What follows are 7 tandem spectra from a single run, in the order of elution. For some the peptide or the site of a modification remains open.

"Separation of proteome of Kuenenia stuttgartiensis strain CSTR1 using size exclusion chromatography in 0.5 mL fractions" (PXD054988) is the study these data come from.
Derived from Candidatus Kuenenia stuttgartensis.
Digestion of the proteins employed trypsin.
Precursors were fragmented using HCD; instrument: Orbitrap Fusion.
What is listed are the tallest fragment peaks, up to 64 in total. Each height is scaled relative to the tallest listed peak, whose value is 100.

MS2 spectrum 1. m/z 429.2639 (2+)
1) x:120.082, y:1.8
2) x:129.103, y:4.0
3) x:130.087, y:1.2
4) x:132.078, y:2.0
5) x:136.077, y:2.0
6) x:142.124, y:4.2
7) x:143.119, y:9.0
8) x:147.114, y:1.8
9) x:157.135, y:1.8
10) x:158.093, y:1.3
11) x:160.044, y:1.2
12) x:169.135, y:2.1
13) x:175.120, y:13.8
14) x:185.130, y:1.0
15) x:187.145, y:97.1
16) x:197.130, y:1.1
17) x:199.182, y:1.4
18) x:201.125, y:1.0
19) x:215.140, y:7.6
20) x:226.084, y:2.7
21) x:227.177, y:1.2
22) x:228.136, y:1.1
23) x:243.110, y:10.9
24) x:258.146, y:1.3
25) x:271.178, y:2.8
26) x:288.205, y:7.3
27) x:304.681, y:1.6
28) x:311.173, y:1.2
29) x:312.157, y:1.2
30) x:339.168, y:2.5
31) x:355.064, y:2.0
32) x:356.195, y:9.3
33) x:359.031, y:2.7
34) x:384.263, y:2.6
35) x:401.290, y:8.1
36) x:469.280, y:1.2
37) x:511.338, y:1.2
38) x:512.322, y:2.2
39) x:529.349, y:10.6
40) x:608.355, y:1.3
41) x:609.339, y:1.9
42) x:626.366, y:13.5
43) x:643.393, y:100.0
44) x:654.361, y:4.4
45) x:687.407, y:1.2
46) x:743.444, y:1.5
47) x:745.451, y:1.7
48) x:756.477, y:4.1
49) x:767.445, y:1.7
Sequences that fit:
1. TINQLIR - firm, 99%
Neutral mass: 856.513 Da
What each peak is: 158.09 -> y1-NH3, 175.12 -> y1, 187.15 -> a2, 197.13 -> b2-H2O, 199.18 -> internal LI-CO, 215.14 -> b2, 227.18 -> internal LI, 228.14 -> internal IN, 243.11 -> internal NQ, 271.18 -> y2-NH3, 288.21 -> y2, 311.17 -> b3-H2O, 312.16 -> b3-NH3, 356.20 -> internal INQ, 384.26 -> y3-NH3, 401.29 -> y3, 469.28 -> internal INQL, 511.34 -> y4-H2O, 512.32 -> y4-NH3, 529.35 -> y4, 626.37 -> y5-NH3, 643.39 -> y5, 756.48 -> y6

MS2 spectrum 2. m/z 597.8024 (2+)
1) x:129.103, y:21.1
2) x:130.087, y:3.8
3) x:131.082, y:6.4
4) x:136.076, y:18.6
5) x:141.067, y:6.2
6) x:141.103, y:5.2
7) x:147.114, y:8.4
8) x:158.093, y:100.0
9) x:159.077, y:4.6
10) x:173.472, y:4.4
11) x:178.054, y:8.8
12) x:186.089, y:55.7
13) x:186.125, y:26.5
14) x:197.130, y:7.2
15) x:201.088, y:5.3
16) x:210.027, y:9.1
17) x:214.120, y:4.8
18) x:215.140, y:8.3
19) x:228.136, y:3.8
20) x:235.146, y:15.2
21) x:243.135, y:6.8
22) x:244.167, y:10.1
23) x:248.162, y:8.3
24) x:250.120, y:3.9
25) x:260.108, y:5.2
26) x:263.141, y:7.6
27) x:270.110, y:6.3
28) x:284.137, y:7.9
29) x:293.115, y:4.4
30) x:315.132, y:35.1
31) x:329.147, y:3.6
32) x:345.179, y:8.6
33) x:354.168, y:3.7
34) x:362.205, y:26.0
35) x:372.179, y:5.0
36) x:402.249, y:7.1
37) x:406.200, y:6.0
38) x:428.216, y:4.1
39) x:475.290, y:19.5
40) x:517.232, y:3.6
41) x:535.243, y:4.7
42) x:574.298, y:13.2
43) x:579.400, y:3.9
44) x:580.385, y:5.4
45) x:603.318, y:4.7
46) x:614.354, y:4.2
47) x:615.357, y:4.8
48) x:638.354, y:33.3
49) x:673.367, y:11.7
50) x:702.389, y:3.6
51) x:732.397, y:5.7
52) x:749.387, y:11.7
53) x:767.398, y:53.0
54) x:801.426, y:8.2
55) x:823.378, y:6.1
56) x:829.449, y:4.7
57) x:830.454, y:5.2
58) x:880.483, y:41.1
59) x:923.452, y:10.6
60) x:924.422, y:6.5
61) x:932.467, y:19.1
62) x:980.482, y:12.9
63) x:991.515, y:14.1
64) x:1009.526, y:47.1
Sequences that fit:
1. (+57.02)-GAEIEYLNTK - fair, 70%
Neutral mass: 1193.590 Da
What each peak is: 129.10 -> y1-H2O, 130.09 -> y1-NH3, 136.08 -> imm Y, 147.11 -> y1, 158.09 -> a2, 186.09 -> b2, 201.09 -> internal AE, 215.14 -> internal EI-CO, 228.14 -> internal LN, 243.14 -> internal EI, 248.16 -> y2, 293.12 -> internal EY, 315.13 -> b3, 345.18 -> y3-NH3, 354.17 -> internal EIE-H2O, 362.21 -> y3, 372.18 -> internal EIE, 406.20 -> internal IEY, 428.22 -> b4, 475.29 -> y4, 535.24 -> internal EIEY, 638.35 -> y5, 749.39 -> y6-H2O, 767.40 -> y6, 880.48 -> y7, 991.52 -> y8-H2O, 1009.53 -> y8

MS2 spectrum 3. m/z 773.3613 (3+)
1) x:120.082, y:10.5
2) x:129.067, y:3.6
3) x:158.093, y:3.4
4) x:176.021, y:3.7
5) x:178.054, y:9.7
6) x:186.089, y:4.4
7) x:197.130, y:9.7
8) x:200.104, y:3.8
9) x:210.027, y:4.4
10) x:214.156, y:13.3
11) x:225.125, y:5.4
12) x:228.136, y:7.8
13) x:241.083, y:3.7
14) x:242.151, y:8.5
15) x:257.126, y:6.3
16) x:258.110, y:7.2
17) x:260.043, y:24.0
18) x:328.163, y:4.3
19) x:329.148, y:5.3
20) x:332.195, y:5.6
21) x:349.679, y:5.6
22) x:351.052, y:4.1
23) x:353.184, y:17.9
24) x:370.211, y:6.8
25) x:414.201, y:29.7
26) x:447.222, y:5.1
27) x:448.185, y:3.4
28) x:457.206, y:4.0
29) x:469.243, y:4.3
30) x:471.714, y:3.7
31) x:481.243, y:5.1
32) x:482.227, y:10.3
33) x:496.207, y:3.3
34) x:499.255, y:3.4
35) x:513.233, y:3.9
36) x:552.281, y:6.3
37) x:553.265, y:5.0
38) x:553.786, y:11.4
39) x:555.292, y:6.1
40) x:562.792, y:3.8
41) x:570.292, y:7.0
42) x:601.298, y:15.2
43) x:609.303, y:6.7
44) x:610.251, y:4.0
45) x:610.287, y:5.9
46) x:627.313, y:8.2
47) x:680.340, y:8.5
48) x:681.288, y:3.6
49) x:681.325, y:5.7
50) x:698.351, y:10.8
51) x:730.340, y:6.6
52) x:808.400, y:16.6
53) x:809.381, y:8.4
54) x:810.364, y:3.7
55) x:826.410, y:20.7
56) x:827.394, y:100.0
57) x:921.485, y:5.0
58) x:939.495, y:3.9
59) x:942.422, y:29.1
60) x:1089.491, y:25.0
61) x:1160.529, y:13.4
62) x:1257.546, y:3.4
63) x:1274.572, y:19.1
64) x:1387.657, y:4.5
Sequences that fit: not identified
Neutral mass: 2317.062 Da

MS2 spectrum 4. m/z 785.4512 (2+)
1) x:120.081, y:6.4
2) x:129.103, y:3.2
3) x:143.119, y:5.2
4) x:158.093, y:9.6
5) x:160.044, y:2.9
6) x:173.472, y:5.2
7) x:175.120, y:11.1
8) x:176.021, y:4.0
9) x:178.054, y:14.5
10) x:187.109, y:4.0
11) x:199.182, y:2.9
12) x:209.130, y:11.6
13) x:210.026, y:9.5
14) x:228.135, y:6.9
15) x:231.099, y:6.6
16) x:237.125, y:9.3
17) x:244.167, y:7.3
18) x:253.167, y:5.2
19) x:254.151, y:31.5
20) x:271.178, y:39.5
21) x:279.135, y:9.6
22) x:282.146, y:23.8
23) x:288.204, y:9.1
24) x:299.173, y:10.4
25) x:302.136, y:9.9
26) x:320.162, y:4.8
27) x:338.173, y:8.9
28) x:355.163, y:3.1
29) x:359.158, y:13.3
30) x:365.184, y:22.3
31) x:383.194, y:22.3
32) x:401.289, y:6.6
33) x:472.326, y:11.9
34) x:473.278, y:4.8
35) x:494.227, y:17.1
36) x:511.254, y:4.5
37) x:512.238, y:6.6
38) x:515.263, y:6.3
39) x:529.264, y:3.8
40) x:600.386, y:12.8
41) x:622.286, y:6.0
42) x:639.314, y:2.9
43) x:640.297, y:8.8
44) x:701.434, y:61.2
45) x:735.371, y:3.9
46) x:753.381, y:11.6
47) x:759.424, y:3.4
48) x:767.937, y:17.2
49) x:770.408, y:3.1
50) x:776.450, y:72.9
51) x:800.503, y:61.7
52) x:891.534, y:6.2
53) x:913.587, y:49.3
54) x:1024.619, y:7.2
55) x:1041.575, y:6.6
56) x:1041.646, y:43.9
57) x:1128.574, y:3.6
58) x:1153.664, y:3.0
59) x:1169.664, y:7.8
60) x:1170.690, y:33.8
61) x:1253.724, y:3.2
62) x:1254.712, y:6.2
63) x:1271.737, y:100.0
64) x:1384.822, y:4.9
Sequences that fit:
1. (+57.02)-QITEQLVTQAILR - speculative, 30%
Neutral mass: 1568.888 Da
What each peak is: 158.09 -> a1, 175.12 -> y1, 231.10 -> internal TE, 271.18 -> a2, 282.15 -> b2-NH3, 288.20 -> y2, 299.17 -> b2, 359.16 -> internal TEQ, 383.19 -> b3-NH3, 401.29 -> y3, 472.33 -> y4, 511.25 -> b4-H2O, 512.24 -> b4-NH3, 529.26 -> b4, 600.39 -> y5, 639.31 -> b5-H2O, 640.30 -> b5-NH3, 701.43 -> y6, 753.38 -> b6-NH3, 770.41 -> b6, 776.45 -> parent-H2O^2+, 800.50 -> y7, 913.59 -> y8, 1024.62 -> y9-NH3, 1041.65 -> y9, 1153.66 -> y10-NH3, 1170.69 -> y10, 1253.72 -> y11-H2O, 1254.71 -> y11-NH3, 1271.74 -> y11, 1384.82 -> y12

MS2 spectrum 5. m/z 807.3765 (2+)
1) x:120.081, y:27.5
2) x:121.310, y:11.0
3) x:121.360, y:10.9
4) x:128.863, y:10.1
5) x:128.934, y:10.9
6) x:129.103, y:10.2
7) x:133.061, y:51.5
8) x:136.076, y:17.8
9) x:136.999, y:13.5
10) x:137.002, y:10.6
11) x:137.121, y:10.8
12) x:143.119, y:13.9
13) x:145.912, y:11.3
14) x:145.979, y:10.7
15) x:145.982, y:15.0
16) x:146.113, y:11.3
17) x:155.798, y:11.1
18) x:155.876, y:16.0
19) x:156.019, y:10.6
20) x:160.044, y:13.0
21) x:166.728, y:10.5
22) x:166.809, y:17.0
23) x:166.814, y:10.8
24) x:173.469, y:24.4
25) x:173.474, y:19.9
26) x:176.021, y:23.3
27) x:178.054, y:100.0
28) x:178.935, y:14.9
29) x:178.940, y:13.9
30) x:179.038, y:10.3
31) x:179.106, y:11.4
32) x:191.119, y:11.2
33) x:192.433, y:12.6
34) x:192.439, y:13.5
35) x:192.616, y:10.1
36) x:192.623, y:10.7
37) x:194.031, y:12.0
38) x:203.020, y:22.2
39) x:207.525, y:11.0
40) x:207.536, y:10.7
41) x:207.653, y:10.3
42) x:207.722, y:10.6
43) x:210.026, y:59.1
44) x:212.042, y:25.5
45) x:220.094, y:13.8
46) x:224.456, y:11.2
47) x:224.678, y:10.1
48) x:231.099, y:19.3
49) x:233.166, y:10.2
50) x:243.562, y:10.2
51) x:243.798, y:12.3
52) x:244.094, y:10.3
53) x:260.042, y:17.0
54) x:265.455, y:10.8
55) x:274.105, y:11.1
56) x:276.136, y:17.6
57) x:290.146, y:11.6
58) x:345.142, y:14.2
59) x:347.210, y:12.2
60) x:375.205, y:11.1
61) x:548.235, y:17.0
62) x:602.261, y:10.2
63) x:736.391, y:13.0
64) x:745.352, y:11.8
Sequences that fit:
1. AFGVEGTTVGFATDGAN - fair, 65%
Neutral mass: 1612.738 Da
What each peak is: 120.08 -> imm F, 133.06 -> y1, 191.12 -> a2, 244.09 -> y3-NH3, 276.14 -> b3, 347.21 -> a4, 375.21 -> b4, 548.24 -> y6, 745.35 -> b8-H2O

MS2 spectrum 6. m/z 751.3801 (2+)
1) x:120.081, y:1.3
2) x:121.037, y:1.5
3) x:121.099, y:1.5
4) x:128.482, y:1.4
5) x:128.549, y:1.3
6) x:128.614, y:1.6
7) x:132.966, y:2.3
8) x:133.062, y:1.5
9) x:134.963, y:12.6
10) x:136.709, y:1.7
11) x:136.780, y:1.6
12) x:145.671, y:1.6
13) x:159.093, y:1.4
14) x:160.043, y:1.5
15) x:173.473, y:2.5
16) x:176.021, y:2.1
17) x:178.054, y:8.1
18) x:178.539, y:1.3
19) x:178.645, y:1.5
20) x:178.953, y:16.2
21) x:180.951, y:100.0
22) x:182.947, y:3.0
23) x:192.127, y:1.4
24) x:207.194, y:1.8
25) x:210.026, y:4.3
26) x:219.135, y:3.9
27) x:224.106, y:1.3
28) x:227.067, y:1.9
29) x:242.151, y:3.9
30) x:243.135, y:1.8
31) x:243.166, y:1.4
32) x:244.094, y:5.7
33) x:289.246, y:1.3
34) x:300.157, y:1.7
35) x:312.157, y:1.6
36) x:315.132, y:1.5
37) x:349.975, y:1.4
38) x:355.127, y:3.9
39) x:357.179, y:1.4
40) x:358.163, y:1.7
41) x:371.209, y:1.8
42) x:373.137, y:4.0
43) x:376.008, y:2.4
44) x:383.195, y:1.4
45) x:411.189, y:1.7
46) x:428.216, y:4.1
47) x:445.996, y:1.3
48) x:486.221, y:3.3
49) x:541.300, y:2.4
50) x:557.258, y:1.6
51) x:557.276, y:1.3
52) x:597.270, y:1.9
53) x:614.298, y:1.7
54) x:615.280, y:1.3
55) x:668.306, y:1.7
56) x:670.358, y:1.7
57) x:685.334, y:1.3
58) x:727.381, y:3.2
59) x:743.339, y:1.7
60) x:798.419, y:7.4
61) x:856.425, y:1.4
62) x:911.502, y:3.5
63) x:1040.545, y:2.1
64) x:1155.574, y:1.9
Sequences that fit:
1. LQGEIWALEDQLS - good, 90%
Neutral mass: 1500.746 Da
What each peak is: 159.09 -> imm W, 219.14 -> y2, 242.15 -> b2, 411.19 -> b4-NH3, 428.22 -> b4, 541.30 -> b5, 727.38 -> b6, 798.42 -> b7, 911.50 -> b8, 1040.55 -> b9, 1155.57 -> b10

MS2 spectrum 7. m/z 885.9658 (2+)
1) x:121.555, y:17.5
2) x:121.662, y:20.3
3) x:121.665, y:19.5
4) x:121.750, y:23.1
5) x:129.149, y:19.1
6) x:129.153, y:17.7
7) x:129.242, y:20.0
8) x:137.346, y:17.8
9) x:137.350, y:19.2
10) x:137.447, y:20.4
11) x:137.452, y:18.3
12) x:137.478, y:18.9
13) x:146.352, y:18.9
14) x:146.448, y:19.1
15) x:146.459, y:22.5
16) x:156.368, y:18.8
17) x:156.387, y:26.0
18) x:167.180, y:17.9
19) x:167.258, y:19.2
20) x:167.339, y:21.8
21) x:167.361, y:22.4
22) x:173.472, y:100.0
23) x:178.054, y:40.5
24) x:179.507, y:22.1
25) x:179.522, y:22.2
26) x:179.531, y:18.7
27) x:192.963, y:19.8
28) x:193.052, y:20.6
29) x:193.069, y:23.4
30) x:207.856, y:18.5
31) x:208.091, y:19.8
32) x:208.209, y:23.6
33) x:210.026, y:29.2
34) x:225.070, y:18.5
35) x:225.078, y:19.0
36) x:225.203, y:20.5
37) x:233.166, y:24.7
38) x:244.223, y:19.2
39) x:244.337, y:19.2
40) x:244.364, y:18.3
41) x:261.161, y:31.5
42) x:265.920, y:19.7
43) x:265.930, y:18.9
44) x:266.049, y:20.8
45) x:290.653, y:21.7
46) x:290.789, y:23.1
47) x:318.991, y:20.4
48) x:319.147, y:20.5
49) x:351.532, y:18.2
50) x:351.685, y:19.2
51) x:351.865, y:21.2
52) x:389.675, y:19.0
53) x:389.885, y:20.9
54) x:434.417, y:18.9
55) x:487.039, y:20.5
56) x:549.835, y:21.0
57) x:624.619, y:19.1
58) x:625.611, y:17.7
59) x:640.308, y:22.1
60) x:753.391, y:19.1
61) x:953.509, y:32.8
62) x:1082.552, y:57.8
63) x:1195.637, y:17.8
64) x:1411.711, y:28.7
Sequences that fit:
1. FLVDTIESILSQSYR - firm, 99%
Neutral mass: 1769.917 Da
What each peak is: 233.17 -> a2, 261.16 -> b2, 640.31 -> y5, 753.39 -> y6, 953.51 -> y8, 1082.55 -> y9, 1195.64 -> y10, 1411.71 -> y12